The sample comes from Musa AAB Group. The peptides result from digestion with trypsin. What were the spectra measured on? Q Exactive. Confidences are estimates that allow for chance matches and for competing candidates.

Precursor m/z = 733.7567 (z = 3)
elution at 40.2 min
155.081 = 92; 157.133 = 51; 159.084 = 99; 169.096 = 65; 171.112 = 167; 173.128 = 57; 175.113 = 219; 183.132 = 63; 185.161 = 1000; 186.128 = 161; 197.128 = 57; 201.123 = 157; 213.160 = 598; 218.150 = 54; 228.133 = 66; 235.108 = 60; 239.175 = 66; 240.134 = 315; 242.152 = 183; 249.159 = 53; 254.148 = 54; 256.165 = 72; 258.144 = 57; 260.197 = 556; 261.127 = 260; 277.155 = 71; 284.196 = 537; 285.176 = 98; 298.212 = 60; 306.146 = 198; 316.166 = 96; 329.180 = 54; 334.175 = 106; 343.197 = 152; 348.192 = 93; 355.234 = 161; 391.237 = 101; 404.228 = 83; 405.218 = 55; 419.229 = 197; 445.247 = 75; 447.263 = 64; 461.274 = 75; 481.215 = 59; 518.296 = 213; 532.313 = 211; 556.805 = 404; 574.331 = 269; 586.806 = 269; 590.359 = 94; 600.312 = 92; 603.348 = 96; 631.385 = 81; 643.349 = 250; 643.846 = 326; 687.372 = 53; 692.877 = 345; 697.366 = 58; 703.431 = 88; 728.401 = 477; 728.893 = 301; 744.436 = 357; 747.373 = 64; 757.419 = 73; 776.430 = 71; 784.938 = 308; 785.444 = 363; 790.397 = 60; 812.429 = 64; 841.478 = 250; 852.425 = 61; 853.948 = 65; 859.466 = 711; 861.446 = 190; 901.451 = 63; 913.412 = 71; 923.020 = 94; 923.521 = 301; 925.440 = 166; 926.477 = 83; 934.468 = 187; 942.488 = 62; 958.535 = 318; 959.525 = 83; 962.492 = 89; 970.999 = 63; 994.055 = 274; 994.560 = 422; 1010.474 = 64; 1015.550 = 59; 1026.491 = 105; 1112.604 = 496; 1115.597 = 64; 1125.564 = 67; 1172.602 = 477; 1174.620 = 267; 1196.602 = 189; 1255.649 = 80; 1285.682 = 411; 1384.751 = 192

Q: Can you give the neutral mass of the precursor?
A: By the relation M = (m/z − 1.00728) × 3, M is 2198.248 Da.

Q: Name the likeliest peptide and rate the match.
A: VIAAYLLAVLGGNTRPSAGDLK
Confidence: almost certain

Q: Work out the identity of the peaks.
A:
y2 +LK: 260.197
y7: 687.372
y11: 1115.597
y12 +G: 1172.602
y12²⁺: 586.806
y13 +L: 1285.682
y13²⁺: 643.349
y14 +V: 1384.751
y14²⁺: 692.877
y15²⁺ +A: 728.401
y16²⁺ +L: 784.938
y17²⁺ +L: 841.478
y18²⁺ +Y: 923.020
y19²⁺ +A: 958.535
y20²⁺ +A: 994.055
b2 +VI: 213.160
b3 +A: 284.196
b4 +A: 355.234
b5 +Y: 518.296
b6 +L: 631.385
y16-NH3²⁺: 776.430
int LGG: 228.133
int IAA: 256.165
int LLA: 298.212
int AAY: 306.146
int AYL: 348.192
int IAAY: 419.229
int AYLL: 461.274
y13²⁺ iso1: 643.846
y16²⁺ iso1: 785.444
y20²⁺ iso1: 994.560

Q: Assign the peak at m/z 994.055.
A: You are looking at y20²⁺ at m/z 994.055, which corresponds to the last 20 residues (AAYLLAVLGGNTRPSAGDLK), charge 2+.

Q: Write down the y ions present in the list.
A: y2, y7, y11, y12, y13, y14, y15, y16, y17, y18, y19 and y20.

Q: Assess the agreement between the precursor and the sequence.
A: Compared with the calculated m/z (733.7547), the error amounts to +2.7 ppm.